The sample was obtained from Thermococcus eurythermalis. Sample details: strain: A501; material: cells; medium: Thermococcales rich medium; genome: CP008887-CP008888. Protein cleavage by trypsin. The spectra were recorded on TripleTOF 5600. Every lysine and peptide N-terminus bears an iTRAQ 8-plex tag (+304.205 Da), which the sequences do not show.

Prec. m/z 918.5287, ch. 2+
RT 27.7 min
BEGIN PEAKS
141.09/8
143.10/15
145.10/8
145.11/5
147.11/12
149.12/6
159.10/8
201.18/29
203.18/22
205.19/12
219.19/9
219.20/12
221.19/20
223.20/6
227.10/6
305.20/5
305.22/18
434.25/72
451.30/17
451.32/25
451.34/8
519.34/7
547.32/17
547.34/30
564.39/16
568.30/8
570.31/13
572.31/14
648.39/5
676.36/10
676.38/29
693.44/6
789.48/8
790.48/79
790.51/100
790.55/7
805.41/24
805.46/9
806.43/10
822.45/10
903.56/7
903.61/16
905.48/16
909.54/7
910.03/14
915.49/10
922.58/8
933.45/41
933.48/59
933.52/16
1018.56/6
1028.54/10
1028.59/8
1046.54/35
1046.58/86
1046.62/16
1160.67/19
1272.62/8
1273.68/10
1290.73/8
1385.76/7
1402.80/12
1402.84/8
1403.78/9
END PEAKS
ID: ELEEQIPELK, probability 99%
PTMs: only the fixed ones; Calculated monoisotopic mass: 1835.0502 Da; Explained intensity: 48%; Neutral mass: 1835.043 Da
Annotated peaks: 451.32 = y_1 | 564.39 = y_2 | 693.44 = y_3 | 790.51 = y_4 | 1160.67 = y_7 | 1402.80 = y_9 | 434.25 = b_1 | 547.34 = b_2 | 676.38 = b_3 | 805.41 = b_4 | 933.48 = b_5 | 1046.58 = b_6 | 1385.76 = b_9 | 915.49 = b_5-H2O | 1028.54 = b_6-H2O | 519.34 = a_2 | 648.39 = a_3 | 905.48 = a_5 | 1018.56 = a_6 | 909.54 = p-H2O(2+) | 910.03 = p-NH3(2+)